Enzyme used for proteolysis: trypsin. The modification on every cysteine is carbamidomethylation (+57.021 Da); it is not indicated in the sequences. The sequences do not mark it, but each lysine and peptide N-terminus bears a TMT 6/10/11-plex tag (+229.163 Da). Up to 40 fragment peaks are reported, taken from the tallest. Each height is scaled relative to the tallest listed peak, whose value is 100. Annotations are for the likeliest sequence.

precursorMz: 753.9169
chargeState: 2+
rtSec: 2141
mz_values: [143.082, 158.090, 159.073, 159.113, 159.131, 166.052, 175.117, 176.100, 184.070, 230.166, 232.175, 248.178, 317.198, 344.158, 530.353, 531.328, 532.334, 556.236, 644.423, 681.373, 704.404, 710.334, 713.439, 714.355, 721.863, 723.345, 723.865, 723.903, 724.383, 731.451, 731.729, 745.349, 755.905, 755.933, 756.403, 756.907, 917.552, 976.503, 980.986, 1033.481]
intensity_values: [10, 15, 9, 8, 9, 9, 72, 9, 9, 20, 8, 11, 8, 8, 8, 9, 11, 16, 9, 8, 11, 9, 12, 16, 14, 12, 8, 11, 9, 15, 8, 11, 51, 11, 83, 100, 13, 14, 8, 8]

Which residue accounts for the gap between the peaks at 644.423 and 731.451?
Gap: 87.028 | Match: serine (S) | Residue mass: 87.032

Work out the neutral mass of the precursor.
That works out to 1505.819 Da: (m/z − 1.00728) × 2.

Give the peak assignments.
y1 +R at 175.117; y9 at 976.503; b1 +S at 317.198; b3 +TL at 531.328; b4 +L at 644.423; b5 +S at 731.451; b7 +SV at 917.552; y1-NH3 at 158.090; b5-H2O at 713.439

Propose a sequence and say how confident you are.
STLLSSVTGQER
Conf.: 99%
Alternative assignments: none close

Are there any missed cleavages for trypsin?
None present.

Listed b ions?
b1, b3, b4, b5 and b7.

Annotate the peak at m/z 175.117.
The peak at m/z 175.117 comes from y1, that is, the last residue (R), charge 1+.